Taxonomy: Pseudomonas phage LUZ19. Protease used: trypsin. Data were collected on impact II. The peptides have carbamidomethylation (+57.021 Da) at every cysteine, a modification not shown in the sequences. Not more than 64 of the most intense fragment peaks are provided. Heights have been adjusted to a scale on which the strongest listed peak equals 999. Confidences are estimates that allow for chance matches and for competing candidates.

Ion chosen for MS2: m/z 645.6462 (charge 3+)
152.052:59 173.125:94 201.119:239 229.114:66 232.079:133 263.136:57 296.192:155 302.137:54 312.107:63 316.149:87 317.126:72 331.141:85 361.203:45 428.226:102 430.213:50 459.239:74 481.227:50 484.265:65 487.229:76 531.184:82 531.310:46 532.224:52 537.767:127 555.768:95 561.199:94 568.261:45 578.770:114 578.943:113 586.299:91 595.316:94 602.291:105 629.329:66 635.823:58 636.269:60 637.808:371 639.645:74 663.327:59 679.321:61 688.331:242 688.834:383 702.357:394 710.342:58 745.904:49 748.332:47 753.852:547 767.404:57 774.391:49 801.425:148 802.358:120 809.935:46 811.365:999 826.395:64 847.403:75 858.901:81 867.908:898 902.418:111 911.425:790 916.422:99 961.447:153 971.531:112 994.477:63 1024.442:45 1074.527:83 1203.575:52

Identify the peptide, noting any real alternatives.
1) LSLDMTAEINHN[+0.9840]GTVYR (prob. 98%)

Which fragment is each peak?
173.125 a2+; 263.136 internal-VY; 302.137 internal-TAE; 316.149 internal-SLD; 481.227 y8++; 537.767 y9++; 578.943 y15+++; 595.316 y5+; 602.291 y10++; 637.808 y11++; 639.645 precursor-H2O+++; 679.321 y12-H2O++; 688.331 y12++; 688.834 y12++ isotope; 710.342 y6+; 753.852 y13++; 802.358 y14-H2O++; 811.365 y14++; 847.403 y7+; 858.901 y15-H2O++; 867.908 y15++; 902.418 y16-H2O++; 911.425 y16++; 961.447 y8+; 1074.527 y9+; 1203.575 y10+